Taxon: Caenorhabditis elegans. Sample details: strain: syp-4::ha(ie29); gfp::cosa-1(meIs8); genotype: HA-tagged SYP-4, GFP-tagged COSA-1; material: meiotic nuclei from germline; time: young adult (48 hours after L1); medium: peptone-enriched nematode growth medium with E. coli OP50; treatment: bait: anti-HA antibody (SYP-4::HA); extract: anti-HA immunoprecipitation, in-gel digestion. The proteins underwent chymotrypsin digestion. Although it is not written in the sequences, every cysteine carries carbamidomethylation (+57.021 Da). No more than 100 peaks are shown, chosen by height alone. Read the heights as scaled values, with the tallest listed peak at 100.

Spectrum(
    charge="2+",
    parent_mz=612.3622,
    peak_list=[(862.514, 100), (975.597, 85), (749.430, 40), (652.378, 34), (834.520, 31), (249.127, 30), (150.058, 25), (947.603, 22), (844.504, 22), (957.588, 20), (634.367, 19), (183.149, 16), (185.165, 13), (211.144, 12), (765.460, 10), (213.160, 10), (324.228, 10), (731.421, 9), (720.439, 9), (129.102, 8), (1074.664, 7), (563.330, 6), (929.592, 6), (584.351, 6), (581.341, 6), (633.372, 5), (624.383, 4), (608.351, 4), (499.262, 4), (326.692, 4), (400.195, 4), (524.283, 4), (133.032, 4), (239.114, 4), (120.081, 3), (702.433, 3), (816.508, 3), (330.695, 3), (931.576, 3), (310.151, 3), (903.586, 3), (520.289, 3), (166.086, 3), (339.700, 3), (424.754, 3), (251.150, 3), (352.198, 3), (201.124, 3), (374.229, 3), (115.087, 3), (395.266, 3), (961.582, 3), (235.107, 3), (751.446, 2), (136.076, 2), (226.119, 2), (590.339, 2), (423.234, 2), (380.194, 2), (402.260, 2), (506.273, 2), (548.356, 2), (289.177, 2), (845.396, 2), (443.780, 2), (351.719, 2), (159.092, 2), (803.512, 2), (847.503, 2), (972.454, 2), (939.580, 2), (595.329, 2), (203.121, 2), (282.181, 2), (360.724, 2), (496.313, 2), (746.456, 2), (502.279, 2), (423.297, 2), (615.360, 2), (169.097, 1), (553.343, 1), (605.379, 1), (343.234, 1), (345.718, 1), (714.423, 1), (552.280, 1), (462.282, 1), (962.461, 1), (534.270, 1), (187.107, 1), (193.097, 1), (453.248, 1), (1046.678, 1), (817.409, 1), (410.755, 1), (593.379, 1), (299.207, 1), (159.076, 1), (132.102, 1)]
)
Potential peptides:
* KTIHTAPILVM, 0.99
Mods: none
Calculated mass: 1222.7108 Da
Error: -0.7 ppm
Intensity explained: 76%
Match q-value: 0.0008
Protein: U3 small nucleolar RNA-associated protein 13 C-terminal domain-containing protein (CELE_Y53C12B.1, O18215)
Residues: 105-115
Peptide ends: one end was not made by the enzyme
Residues whose order the peaks leave open: K1-I3, H4-T5
Interpreted peaks: b8 862.514, b9 975.597, b7 749.430, b6 652.378, a8 834.520, y2 249.127, y1 150.058, a9 947.603, b8-H2O 844.504, b9-H2O 957.588, b6-H2O 634.367, internal PI-CO 183.149, internal LV-CO 185.165, internal PI 211.144, internal LV 213.160, internal PIL 324.228, b7-H2O 731.421, b10 1074.664, b5-H2O 563.330, b5 581.341, a6 624.383, b6++ 326.692, internal HT 239.114, internal HTA 310.151, internal IH 251.150, internal TIH 352.198, internal APIL 395.266, internal IHTA 423.234, internal API 282.181, internal PILV 423.297, internal AP 169.097, a5 553.343, b3 343.234, b4-H2O 462.282, internal TIHT 453.248, a10 1046.678